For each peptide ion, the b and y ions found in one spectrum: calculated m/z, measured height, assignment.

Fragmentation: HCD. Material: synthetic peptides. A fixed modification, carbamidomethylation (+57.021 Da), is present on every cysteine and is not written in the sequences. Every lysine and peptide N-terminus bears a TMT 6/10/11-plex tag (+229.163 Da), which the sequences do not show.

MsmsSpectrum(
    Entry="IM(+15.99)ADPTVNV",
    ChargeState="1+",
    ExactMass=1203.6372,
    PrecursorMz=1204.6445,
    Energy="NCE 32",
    msms={232.129: (22, "y2"), 343.254: (355, "b1"), 490.290: (178, "b2"), 529.298: (178, "y5"), 561.327: (111, "b3"), 676.354: (1000, "b4"), 874.454: (133, "b6"), 973.523: (111, "b7"), 1087.566: (67, "b8")}
)

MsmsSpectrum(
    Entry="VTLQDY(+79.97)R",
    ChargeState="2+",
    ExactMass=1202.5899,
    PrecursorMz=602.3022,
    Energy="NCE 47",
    msms={175.119: (980, "y1"), 329.239: (550, "b1"), 418.149: (1000, "y2"), 430.286: (600, "b2"), 533.176: (130, "y3"), 543.370: (190, "b3"), 671.429: (110, "b4"), 774.318: (60, "y5"), 786.456: (150, "b5"), 875.366: (80, "y6")}
)

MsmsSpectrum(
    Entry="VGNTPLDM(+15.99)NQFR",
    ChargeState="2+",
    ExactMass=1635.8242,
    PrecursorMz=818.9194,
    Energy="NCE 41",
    msms={175.119: (776, "y1"), 322.187: (207, "y2"), 329.239: (689, "b1"), 386.260: (431, "b2"), 450.246: (155, "y3"), 500.303: (931, "b3"), 564.289: (362, "y4"), 601.351: (1000, "b4"), 698.403: (34, "b5"), 711.324: (34, "y5"), 811.488: (190, "b6"), 926.514: (586, "b7"), 939.435: (17, "y7"), 1073.550: (69, "b8"), 1187.593: (69, "b9")}
)

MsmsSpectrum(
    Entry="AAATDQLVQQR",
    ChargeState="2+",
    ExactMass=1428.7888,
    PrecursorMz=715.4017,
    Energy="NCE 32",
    msms={175.119: (350, "y1"), 301.207: (360, "b1"), 303.178: (70, "y2"), 372.244: (260, "b2"), 431.236: (100, "y3"), 443.282: (210, "b3"), 530.305: (90, "y4"), 544.329: (140, "b4"), 643.389: (80, "y5"), 659.356: (930, "b5"), 771.447: (1000, "y6"), 787.415: (570, "b6"), 886.474: (110, "y7"), 900.499: (480, "b7"), 987.522: (190, "y8"), 999.567: (380, "b8"), 1058.559: (250, "y9"), 1127.626: (130, "b9"), 1129.596: (380, "y10"), 1255.684: (160, "b10")}
)